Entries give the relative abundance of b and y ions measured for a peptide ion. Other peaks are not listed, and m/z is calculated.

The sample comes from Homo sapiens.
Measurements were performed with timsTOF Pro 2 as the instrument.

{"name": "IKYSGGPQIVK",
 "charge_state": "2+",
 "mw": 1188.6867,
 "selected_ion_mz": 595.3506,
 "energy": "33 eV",
 "Mz": [242.186,405.250,584.377,606.325,641.398,698.420,785.452,831.436,944.520,948.515,1076.610],
 "intensity": [92.6,95.6,64.7,66.2,67.6,76.5,83.8,52.9,32.3,100.0,14.7],
 "label": ["b2","b3","y5","b6","y6","y7","y8","b8","b9","y9","y10"]}

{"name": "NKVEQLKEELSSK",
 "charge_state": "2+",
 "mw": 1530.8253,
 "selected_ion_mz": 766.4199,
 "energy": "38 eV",
 "Mz": [243.145,321.177,342.214,434.261,471.256,563.304,599.315,692.346,712.399,820.441,933.525,969.536,1061.584,1098.579,1190.626,1211.663,1289.695,1298.695,1385.727],
 "intensity": [50.7,75.3,100.0,47.8,88.4,15.9,94.2,52.2,40.6,56.5,42.0,71.0,40.6,17.4,84.1,87.0,36.2,91.3,47.8],
 "label": ["b2","y3","b3","y4","b4","y5","b5","y6","b6","y7","y8","b8","y9","b9","y10","b10","y11","b11","b12"]}

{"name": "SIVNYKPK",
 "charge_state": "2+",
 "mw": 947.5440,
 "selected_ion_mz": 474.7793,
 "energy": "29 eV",
 "Mz": [201.123,244.166,300.192,372.261,414.235,535.324,649.367,748.435],
 "intensity": [43.5,58.3,11.3,28.7,20.0,53.0,50.4,100.0],
 "label": ["b2","y2","b3","y3","b4","y4","y5","y6"]}

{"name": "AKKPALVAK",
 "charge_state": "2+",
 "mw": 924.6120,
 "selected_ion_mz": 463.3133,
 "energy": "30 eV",
 "Mz": [218.150,317.218,328.234,430.302,496.324,501.340,598.392,609.408,708.477,726.487,779.514,854.582],
 "intensity": [3.0,10.7,2.9,9.6,3.0,10.9,100.0,2.5,4.7,17.6,1.5,4.9],
 "label": ["y2","y3","b3","y4","b5","y5","y6","b6","b7","y7","b8","y8"]}

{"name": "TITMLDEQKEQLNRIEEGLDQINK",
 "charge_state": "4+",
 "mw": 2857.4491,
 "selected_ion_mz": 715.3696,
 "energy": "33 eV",
 "Mz": [261.156,316.187,374.240,502.298,560.311,617.325,714.876,715.863,771.418,787.431,835.447,899.968,907.477,916.473,964.016,1028.045,1036.520,1045.516,1065.031],
 "intensity": [27.5,77.5,27.5,68.8,55.0,17.5,40.0,100.0,47.5,37.5,41.3,81.2,25.0,12.5,33.7,40.0,51.3,31.2,13.7],
 "label": ["y2","b3","y3","y4","b5","y5","y12^2","b12^2","y13^2","y7","y14^2","y15^2","b15^2","y8","y16^2","y17^2","b17^2","y9","b18^2"]}

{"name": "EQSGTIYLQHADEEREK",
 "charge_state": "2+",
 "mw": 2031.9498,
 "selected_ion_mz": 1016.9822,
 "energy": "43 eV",
 "Mz": [432.257,690.342,1013.465,1141.523,1472.665],
 "intensity": [100.0,76.0,94.0,25.0,11.0],
 "label": ["y3","y5","y8","y9","b13"]}

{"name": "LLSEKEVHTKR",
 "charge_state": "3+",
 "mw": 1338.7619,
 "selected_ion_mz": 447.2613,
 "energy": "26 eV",
 "Mz": [303.214,404.262,449.267,513.788,541.320,557.304,613.846,640.389,769.432],
 "intensity": [26.8,48.8,74.4,28.1,51.2,100.0,61.0,76.8,25.6],
 "label": ["y2","y3","y7^2","y8^2","y4","y9^2","y10^2","y5","y6"]}

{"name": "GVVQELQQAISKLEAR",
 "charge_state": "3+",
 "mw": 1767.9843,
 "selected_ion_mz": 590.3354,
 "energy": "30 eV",
 "Mz": [246.156,375.199,408.751,488.283,508.298,572.328,616.378,628.870,693.391,703.410,757.420,806.954,816.494,887.531,1015.589,1143.648,1256.732],
 "intensity": [19.6,25.2,43.9,29.9,40.2,48.6,49.5,36.5,31.8,100.0,20.6,71.0,48.6,46.7,21.5,26.2,10.3],
 "label": ["y2","y3","y7^2","y4","y9^2","y10^2","y5","y11^2","y12^2","y6","y13^2","y14^2","y7","y8","y9","y10","y11"]}

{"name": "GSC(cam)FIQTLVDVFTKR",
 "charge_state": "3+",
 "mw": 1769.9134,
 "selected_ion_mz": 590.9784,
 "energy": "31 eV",
 "Mz": [303.214,305.091,404.262,551.330,603.846,650.398,765.425,864.494,977.578,1078.625,1206.684,1319.768],
 "intensity": [100.0,35.7,62.8,54.3,62.8,15.7,67.1,47.1,72.9,38.6,30.0,35.7],
 "label": ["y2","b3","y3","y4","y10^2","y5","y6","y7","y8","y9","y10","y11"]}

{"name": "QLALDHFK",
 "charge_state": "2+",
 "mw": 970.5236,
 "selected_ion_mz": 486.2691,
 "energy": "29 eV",
 "Mz": [242.150,294.181,313.187,431.240,546.267,659.351,730.388,825.425,843.472],
 "intensity": [35.0,100.0,46.0,24.0,48.0,24.0,62.0,32.0,43.0],
 "label": ["b2","y2","b3","y3","y4","y5","y6","b7","y7"]}

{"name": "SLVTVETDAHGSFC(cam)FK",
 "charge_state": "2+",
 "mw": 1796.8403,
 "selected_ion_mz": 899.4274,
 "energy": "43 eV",
 "Mz": [201.123,294.181,300.192,401.239,454.212,601.280,629.350,688.312,730.398,745.334,882.393,916.462,953.430,1053.521,1068.457,1110.543,1169.504,1197.575,1298.547,1344.643,1498.663,1504.674,1651.742],
 "intensity": [64.3,54.3,34.3,35.7,15.7,38.6,95.7,35.7,14.3,50.0,15.7,37.1,34.3,14.3,34.3,45.7,68.6,15.7,100.0,15.7,68.6,15.7,28.6],
 "label": ["b2","y2","b3","b4","y3","y4","b6","y5","b7","y6","y7","b9","y8","b10","y9","b11","y10","b12","y11","b13","y13","b14","b15"]}